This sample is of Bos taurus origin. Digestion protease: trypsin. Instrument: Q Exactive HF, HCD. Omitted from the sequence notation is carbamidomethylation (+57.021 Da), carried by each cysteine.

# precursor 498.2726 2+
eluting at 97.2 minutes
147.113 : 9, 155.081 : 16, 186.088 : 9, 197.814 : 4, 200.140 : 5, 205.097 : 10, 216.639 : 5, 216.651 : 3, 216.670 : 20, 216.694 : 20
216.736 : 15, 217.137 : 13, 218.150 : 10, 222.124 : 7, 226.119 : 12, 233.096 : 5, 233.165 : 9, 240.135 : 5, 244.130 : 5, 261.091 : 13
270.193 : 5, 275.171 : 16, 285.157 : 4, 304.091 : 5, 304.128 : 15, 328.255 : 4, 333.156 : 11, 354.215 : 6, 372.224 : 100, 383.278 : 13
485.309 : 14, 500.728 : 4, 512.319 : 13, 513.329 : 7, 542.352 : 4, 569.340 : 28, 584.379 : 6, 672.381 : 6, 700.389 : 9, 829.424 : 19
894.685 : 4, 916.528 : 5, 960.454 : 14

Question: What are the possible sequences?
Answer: MELHIPQK 95%

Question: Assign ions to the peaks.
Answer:
m/z 147.113: y1
m/z 233.096: a2
m/z 261.091: b2
m/z 275.171: y2
m/z 354.215: y3-18
m/z 372.224: y3
m/z 485.309: y4